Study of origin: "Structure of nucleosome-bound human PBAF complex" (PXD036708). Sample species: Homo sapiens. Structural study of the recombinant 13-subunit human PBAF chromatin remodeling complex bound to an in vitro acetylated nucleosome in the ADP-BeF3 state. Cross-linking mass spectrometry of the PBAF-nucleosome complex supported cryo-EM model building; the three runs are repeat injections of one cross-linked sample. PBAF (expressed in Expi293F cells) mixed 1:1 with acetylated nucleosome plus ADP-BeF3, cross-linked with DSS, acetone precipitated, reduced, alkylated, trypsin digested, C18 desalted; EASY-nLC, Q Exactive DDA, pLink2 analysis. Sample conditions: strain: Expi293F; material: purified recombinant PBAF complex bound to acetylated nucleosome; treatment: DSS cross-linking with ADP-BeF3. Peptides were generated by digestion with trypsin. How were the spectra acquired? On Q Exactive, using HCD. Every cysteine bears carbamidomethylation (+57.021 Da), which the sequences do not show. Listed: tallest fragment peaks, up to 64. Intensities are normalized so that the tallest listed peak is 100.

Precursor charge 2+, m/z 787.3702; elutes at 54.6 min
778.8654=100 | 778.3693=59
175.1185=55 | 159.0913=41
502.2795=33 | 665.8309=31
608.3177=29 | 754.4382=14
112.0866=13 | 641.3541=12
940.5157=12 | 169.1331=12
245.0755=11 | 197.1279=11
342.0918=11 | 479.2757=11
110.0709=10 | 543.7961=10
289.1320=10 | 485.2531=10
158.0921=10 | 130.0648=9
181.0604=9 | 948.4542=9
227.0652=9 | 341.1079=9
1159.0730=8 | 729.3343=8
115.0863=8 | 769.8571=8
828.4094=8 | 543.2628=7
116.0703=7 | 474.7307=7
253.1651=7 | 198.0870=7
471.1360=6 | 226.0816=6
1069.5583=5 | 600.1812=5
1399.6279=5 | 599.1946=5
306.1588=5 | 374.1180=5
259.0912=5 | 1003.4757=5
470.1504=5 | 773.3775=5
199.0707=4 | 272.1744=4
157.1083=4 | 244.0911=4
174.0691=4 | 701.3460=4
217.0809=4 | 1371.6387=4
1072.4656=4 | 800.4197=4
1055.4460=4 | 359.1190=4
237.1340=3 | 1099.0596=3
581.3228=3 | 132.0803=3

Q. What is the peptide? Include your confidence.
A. QDDEEWLRPVMR
Confidence: 99%
Next best: none close

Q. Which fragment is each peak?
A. R-NH3 immonium = 112.0866 | y1-H2O = 157.1083 | y1-NH3 = 158.0921 | W immonium = 159.0913 | int. PV-CO = 169.1331 | y1 = 175.1185 | int. PV = 197.1279 | int. DE-CO = 217.0809 | b2-H2O = 226.0816 | b2-NH3 = 227.0652 | b2 = 244.0911 | int. DE = 245.0755 | int. EE = 259.0912 | y2-NH3 = 289.1320 | y2 = 306.1588 | b3-H2O = 341.1079 | b3-NH3 = 342.0918 | b3 = 359.1190 | int. DEE = 374.1180 | b4-H2O = 470.1504 | b4-NH3 = 471.1360 | y7^2 = 479.2757 | y4-NH3 = 485.2531 | y4 = 502.2795 | y8^2 = 543.7961 | b5-H2O = 599.1946 | b5-NH3 = 600.1812 | y9^2 = 608.3177 | y5-NH3 = 641.3541 | y10^2 = 665.8309 | y6-NH3 = 754.4382 | precursor-H2O^2 = 778.3693 | precursor-NH3^2 = 778.8654 | y7-NH3 = 940.5157 | b8-NH3 = 1055.4460 | y8-NH3 = 1069.5583 | b8 = 1072.4656 | a11 = 1371.6387 | b11 = 1399.6279

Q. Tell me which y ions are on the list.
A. y1, y2, y4, y7, y8, y9 and y10.

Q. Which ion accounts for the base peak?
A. m/z 778.8654 is identified as precursor-NH3^2, representing the whole peptide after loss of ammonia.